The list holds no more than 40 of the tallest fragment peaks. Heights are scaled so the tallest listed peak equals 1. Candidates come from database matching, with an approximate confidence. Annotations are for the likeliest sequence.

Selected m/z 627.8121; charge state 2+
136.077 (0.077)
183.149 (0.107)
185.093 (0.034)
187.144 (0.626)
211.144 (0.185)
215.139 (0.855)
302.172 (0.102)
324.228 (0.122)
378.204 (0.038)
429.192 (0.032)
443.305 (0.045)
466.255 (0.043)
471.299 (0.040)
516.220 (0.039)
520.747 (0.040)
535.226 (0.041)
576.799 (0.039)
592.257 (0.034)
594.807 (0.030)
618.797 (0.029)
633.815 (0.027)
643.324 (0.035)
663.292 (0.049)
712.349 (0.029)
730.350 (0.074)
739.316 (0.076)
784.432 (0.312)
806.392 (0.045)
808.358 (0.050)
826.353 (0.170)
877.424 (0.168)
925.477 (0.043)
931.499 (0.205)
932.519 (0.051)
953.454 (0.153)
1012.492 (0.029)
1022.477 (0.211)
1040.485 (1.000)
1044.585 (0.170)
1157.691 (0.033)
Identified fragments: immonium Y 136.077 | int. SP 185.093 | a2 187.144 | b2 215.139 | y3 302.172 | b3 378.204 | int. FSHG 429.192 | b9^2 520.747 | y6 643.324 | y7-H2O 712.349 | y7 730.350 | b7 806.392 | y8 877.424 | b8 953.454 | a9 1012.492 | b9-H2O 1022.477 | b9 1040.485
Possible identities:
- TLYFSHGFSPV (99%)
Mods: none
Matched intensity: 65%
Protein match: Ketol-acid reductoisomerase, mitochondrial (ILV5, P06168)
Residues: 166-176
Observed mass: 1253.610 Da
Stretches of unproven order: T1-L2, H6-G7, P10-V11

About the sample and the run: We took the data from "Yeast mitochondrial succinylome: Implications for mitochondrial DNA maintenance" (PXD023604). The sample was taken from Saccharomyces cerevisiae. The sample: material: mitochondria (mitoplasts); genotype: wild type; extract: anti-succinyllysine enrichment. Proteins were digested with trypsin. These are HCD spectra acquired on LTQ Orbitrap Elite.